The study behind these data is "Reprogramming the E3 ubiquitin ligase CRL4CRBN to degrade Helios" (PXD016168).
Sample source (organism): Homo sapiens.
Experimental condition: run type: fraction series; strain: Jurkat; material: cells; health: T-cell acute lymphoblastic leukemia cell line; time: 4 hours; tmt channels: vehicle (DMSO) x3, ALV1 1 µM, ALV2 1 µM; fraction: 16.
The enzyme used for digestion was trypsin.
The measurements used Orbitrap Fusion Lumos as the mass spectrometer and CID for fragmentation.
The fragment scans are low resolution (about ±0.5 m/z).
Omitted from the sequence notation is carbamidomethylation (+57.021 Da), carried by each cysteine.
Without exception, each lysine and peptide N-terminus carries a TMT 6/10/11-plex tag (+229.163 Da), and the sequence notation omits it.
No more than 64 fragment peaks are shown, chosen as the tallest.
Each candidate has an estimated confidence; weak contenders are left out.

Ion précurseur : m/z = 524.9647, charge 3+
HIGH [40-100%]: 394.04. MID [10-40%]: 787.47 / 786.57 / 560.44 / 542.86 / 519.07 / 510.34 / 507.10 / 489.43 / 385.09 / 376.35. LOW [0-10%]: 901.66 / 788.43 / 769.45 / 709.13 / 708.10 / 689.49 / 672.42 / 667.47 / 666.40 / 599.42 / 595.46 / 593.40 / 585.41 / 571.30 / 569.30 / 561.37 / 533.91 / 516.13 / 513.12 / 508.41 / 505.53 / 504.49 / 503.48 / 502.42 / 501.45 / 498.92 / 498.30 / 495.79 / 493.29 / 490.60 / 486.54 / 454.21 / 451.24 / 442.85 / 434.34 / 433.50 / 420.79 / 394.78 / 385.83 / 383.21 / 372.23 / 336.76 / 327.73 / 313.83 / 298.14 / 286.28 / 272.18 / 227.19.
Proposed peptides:
- GFHTDPEALK	0.99
Modifications: only the fixed ones; Elemental formula: C66[13C]8H115N15[15N]2O20; Share of listed intensity explained: 74%; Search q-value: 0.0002; From protein: Protein LIAT1 (LIAT1, Q6ZQX7); Species: Homo sapiens; Precursor neutral mass: 1571.872 Da; Stretches of unproven order: G1-H3
Peak annotations:
| m/z | ion |
|---|---|
| 336.76 | b4++ |
| 376.35 | y1 |
| 385.09 | y5-H2O++ or b5-H2O++ |
| 394.04 | y5++ |
| 489.43 | y2 |
| 490.60 | y2 13C |
| 498.30 | b7-H2O++ |
| 507.10 | b7++ |
| 519.07 | p-H2O+++ |
| 542.86 | b8++ |
| 560.44 | y3 |
| 561.37 | y3 13C |
| 571.30 | b3 |
| 599.42 | b9++ |
| 689.49 | y4 |
| 786.57 | y5 |
| 787.47 | b5 |
| 788.43 | b5 13C |